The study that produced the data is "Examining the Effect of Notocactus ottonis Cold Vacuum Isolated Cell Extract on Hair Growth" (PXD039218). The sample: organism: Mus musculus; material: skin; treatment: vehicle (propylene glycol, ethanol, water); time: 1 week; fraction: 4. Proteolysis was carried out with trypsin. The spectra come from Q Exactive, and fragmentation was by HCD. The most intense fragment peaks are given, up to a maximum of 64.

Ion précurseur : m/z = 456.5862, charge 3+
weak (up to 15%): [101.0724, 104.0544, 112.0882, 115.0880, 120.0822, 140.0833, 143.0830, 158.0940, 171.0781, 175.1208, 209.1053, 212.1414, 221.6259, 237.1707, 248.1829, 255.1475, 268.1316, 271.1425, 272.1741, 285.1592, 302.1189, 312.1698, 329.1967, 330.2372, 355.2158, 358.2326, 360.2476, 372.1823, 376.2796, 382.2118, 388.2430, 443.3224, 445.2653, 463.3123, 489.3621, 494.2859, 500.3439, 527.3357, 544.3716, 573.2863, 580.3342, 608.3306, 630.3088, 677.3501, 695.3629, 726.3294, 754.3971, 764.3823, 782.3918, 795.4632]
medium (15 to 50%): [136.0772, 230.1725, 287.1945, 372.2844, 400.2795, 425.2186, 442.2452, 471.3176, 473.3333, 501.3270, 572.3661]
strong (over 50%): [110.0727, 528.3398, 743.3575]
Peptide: [+229.1629]-GLAGPP[+15.9949]GMP[+15.9949]GPR (good, 90%)
Modified residues: a TMT 6/10/11-plex tag on the N-terminus, oxidation on P6 and oxidation on P9; Mass error: +10.0 ppm; Matched intensity: 60%; Bonds covered: 11 of 11; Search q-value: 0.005; From protein: Collagen alpha-1(III) chain (Col3a1, P08121); Location: 956-967; Order taken from the database: none
Ion assignments: 104.0544 is immonium M | 112.0882 is immonium R-NH3 | 143.0830 is int P[+15.9949]G-CO | 158.0940 is y1-NH3 | 171.0781 is int P[+15.9949]G | 175.1208 is y1 | 221.6259 is y4^2+ | 230.1725 is tag ion | 255.1475 is y2-NH3 | 268.1316 is int GPP[+15.9949] | 272.1741 is y2 | 287.1945 is b1 | 302.1189 is int P[+15.9949]GM | 312.1698 is y3-NH3 | 329.1967 is y3 | 372.1823 is y7^2+ | 372.2844 is a2 | 400.2795 is b2 | 425.2186 is y4-NH3 | 442.2452 is y4 | 443.3224 is a3 | 471.3176 is b3 | 500.3439 is a4 | 528.3398 is b4 | 573.2863 is y5 | 630.3088 is y6 | 726.3294 is y7-NH3 | 743.3575 is y7 | 795.4632 is b7